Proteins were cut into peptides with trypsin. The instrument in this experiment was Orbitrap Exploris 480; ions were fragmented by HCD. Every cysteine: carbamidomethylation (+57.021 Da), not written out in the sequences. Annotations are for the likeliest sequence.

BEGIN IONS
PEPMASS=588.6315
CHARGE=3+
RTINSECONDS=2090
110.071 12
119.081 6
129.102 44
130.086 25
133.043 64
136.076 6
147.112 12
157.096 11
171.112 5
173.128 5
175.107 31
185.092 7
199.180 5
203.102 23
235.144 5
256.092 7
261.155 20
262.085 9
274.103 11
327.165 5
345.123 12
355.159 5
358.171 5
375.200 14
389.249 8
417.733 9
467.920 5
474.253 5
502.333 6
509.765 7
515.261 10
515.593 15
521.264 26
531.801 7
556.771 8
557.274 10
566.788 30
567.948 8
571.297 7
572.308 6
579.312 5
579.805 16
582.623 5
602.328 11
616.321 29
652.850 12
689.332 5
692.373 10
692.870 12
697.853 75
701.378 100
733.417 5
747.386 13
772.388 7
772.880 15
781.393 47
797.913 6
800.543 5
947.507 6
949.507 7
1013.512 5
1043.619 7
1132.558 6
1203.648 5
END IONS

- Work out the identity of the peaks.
  147.11 is y1, 261.16 is y2, 389.25 is y3, 502.33 is y4, 1043.62 is y10, 1203.65 is y11, 602.33 is y11²⁺, 652.85 is y12²⁺, 701.38 is y13²⁺, 467.92 is y13³⁺, 781.39 is y14²⁺, 521.26 is y14³⁺, 203.10 is b2, 129.10 is y1-H2O, 130.09 is y1-NH3, 692.37 is y13-H2O²⁺, 692.87 is y13-NH3²⁺, 772.39 is y14-H2O²⁺, 772.88 is y14-NH3²⁺, 185.09 is b2-H2O, 345.12 is b3-H2O, 175.11 is a2, 582.62 is parent-H2O³⁺, 262.09 is internal TC, 133.04 is Imm-C(cam)

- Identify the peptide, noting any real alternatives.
  TTCPTCGGEGKIIKNK
ID confidence: high